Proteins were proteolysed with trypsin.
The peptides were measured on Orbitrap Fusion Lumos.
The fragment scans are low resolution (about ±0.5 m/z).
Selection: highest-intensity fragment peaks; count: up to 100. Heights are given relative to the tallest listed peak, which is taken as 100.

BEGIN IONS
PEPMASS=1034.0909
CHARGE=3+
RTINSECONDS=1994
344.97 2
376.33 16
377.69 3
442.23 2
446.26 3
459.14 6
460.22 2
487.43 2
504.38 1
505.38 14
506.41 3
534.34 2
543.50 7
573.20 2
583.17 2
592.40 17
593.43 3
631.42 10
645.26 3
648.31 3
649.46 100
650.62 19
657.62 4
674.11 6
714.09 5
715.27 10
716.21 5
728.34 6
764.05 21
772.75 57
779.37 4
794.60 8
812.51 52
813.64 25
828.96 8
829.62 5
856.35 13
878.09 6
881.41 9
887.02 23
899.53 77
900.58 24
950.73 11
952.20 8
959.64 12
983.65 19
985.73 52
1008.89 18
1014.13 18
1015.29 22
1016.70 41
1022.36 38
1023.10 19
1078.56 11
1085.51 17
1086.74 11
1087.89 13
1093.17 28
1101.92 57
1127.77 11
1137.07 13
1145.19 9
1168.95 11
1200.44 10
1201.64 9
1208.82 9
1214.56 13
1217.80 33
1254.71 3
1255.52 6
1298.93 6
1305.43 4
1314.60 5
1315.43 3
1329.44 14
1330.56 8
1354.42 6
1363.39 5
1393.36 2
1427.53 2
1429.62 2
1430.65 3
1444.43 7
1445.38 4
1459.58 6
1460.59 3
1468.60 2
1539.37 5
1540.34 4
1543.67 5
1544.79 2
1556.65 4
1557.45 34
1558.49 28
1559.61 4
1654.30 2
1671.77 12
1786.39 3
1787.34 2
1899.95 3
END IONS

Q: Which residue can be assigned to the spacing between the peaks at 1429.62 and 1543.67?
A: The gap equals 114.05 and corresponds to asparagine (N), which has a residue mass of 114.04.

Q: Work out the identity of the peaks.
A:
- 376.33: y1 +K[TMT6plex]
- 505.38: y2 +E
- 592.40: y3 +S
- 649.46: y4 +G
- 812.51: y5 +Y
- 899.53: y6 +S
- 1085.51: y7 +W
- 543.50: y7++
- 1429.62: y10 +DND
- 1543.67: y11 +N
- 772.75: y11++
- 828.96: y12++ +I
- 446.26: b2 +[TMT6plex]-SE
- 728.34: b4 +S[Phospho]D
- 856.35: b5 +Q
- 1214.56: b8 +EDN
- 1329.44: b9 +D
- 1444.43: b10 +D
- 1557.45: b11 +I
- 779.37: b11++
- 1671.77: b12 +N
- 950.73: b14++ +DN
- 1145.19: b17++ +DWS
- 487.43: y2-H2O
- 631.42: y4-H2O
- 881.41: y6-H2O
- 1459.58: b11-H3PO4
- 959.64: b15-H3PO4++
- 1217.80: b18-H2O++
- 506.41: y2 13C
- 593.43: y3 13C
- 650.62: y4 13C
- 813.64: y5 13C
- 900.58: y6 13C
- 1330.56: b9 13C
- 1445.38: b10 13C
- 1460.59: b11-H3PO4 13C
- 1544.79: y11 13C
- 1558.49: b11 13C

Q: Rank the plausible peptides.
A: {"[TMT6plex]-SES[Phospho]DQEDNDDINDNDWSYGSEK[TMT6plex]": "fairly confident"}

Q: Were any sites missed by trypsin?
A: Missed cleavages: none.

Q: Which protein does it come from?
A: Ataxin-7-like protein 3 (ATXN7L3, Q14CW9), residues 129 to 150.

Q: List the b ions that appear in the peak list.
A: b2, b4, b5, b8, b9, b10, b11, b12, b14 and b17.

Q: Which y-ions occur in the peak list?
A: y1, y2, y3, y4, y5, y6, y7, y10, y11 and y12.